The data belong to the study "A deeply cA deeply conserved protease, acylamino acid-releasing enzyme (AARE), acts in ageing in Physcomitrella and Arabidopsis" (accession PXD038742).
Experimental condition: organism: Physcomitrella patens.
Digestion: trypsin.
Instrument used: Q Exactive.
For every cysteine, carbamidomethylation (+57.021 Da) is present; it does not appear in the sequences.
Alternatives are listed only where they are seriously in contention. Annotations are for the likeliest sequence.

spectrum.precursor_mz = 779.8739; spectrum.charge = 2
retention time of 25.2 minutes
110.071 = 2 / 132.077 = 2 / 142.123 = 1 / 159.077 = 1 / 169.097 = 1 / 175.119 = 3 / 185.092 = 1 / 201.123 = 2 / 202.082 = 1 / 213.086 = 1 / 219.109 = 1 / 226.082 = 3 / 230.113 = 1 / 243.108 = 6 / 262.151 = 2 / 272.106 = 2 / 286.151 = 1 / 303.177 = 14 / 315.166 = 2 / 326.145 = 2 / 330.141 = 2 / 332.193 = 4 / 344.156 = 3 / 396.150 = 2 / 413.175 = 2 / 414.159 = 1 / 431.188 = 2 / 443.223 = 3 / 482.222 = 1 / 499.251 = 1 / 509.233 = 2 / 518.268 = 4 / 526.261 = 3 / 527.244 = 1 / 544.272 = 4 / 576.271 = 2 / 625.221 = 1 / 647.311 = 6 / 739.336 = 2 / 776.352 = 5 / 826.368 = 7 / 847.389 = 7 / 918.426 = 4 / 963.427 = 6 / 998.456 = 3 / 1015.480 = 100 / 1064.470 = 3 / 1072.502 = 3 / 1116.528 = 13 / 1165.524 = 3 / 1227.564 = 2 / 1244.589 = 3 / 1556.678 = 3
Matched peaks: y1 +R 175.119, y2 +S 262.151, y4 +QQ 518.268, y5 +E 647.311, y6 +E 776.352, y7 +A 847.389, y8 +A 918.426, y9 +P 1015.480, y10 +T 1116.528, y11 +Q 1244.589, b2 +LS 201.123, b3 +N 315.166, b4 +Q 443.223, b5 +T 544.272, y9-NH3 998.456, y11-NH3 1227.564, b5-H2O 526.261, b5-NH3 527.244, internal PA 169.097, internal SN 202.082, internal QT 230.113, internal NQ 243.108, internal NQT-H2O 326.145, internal SNQ 330.141, internal NQT 344.156, internal SNQT 431.188
Putative peptide: LSNQTPAAEEQQSR [0.99]
Modifications: none
Molecular formula: C62H103N21O26
Calculated mass: 1557.7383 Da
Precursor mass error: -3.2 ppm
Share of listed intensity explained: 72%
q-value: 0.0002
Source protein: Uncharacterized protein (A0A7I4B6Z3)
Location: 261-274
Looks chimeric with: GTMTTTHSYTGDQR, charge 2, m/z 778.34; its peaks: b2 159.077, y2 303.177, y5 576.271, y6 739.336, y7 826.368, y8 963.427, y9 1064.470, y10 1165.524